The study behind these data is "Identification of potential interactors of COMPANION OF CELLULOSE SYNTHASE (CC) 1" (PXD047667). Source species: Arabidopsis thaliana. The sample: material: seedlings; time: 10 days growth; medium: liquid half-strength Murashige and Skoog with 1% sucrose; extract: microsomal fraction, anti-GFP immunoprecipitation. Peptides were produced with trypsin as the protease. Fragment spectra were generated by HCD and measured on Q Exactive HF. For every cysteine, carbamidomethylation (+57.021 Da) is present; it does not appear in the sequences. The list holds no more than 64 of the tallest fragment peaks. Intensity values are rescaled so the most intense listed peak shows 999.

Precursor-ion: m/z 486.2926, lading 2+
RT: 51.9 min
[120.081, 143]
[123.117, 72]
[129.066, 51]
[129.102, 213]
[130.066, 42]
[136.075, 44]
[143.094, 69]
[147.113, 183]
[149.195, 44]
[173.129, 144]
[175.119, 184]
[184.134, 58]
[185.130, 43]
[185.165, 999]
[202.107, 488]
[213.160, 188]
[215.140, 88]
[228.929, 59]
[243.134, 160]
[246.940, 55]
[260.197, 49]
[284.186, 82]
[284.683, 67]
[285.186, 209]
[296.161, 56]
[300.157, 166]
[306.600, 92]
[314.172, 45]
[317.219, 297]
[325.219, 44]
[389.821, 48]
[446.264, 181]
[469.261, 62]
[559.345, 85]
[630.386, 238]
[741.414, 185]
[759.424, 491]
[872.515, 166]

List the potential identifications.
1. VLEALEGLK - high, 99%

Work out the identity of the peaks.
129.102 (y1-H2O), 147.113 (y1), 185.130 (int AL), 185.165 (a2), 213.160 (b2), 215.140 (int LE-CO), 243.134 (int LE), 260.197 (y2), 296.161 (int LEA-H2O), 300.157 (int LEG), 314.172 (int LEA), 317.219 (y3), 446.264 (y4), 559.345 (y5), 630.386 (y6), 741.414 (y7-H2O), 759.424 (y7), 872.515 (y8)